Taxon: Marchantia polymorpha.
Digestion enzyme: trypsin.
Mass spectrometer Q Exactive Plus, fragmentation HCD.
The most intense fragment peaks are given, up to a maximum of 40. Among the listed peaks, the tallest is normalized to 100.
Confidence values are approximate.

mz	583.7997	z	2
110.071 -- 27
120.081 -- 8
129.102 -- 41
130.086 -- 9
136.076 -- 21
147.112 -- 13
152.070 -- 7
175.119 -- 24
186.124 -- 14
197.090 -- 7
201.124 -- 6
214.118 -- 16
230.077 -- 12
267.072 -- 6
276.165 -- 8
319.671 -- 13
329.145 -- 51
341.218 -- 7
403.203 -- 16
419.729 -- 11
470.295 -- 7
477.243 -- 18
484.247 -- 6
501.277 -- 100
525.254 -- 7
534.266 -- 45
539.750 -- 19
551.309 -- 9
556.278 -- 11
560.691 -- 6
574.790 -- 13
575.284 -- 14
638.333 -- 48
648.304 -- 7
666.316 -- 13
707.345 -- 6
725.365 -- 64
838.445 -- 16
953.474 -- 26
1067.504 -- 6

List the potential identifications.
VNDLSHPQTR
Match probability: 99%
Other possibilities: none in contention

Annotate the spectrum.
* 110.071 = imm. H
* 175.119 = y1
* 186.124 = a2
* 197.090 = b2-NH3
* 201.124 = internal LS
* 214.118 = b2
* 230.077 = internal ND
* 276.165 = y2
* 319.671 = y5(2+)
* 329.145 = b3
* 419.729 = y7(2+)
* 477.243 = y8(2+)
* 484.247 = y4-NH3
* 501.277 = y4
* 525.254 = y9-H2O(2+)
* 534.266 = y9(2+)
* 574.790 = p-H2O(2+)
* 575.284 = p-NH3(2+)
* 638.333 = y5
* 648.304 = b6-H2O
* 666.316 = b6
* 725.365 = y6
* 838.445 = y7
* 953.474 = y8

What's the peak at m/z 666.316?
The ion observed at m/z 666.316 is b6. It represents the first 6 residues (VNDLSH), charge 1+.

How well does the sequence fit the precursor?
With a calculated m/z of 583.7993, the error comes to +0.7 ppm.